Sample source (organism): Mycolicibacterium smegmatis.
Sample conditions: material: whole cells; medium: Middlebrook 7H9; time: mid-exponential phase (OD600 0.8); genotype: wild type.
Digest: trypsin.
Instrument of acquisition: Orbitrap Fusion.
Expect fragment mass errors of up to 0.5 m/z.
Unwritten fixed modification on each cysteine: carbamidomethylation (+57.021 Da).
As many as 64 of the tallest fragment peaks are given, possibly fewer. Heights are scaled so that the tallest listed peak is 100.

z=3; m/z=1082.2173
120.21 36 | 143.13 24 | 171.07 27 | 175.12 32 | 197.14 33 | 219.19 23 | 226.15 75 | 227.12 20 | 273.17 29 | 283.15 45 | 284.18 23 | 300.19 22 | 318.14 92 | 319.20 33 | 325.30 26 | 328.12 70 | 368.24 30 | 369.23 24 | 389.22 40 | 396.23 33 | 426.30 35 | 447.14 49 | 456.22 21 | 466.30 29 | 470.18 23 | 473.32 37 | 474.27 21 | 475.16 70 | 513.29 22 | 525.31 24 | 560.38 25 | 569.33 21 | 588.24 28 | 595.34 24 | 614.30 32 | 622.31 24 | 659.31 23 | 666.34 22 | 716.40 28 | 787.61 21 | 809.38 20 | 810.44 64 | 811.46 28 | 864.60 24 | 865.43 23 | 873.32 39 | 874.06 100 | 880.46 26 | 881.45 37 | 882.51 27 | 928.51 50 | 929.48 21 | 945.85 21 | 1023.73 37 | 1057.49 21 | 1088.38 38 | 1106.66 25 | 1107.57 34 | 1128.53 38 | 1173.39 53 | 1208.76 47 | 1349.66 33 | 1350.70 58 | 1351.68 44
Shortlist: {"AAVPDDFIAGLEGVVAFTTEIAEPDKDGGALR": "90%"}
Theoretical neutral mass: 3243.6299 Da
Bonds covered: 13 of 31
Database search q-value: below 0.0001
Protein match: citrate synthase (unknown stereospecificity) (MSMEG_5676, A0R421)
Position in protein: 2-33
Protein's organism: Mycolicibacterium smegmatis
Observed mass: 3243.630 Da
Stretches of unproven order: V3-D6, F7-I8, G10-L11, G13-V14, V15-I21, P24-K26, G28-L31
Peak annotations:
immonium F 120.21
b2 143.13
y1 175.12
y5-NH3 456.22
y5 473.32
b6 569.33
y6 588.24
y7 or b7 716.40
y9 928.51
y9 isotope 929.48
y18²⁺ 945.85
y20²⁺ 1023.73
y10 1057.49
y21²⁺ 1088.38
y11 1128.53
y23²⁺ 1173.39
y24²⁺ 1208.76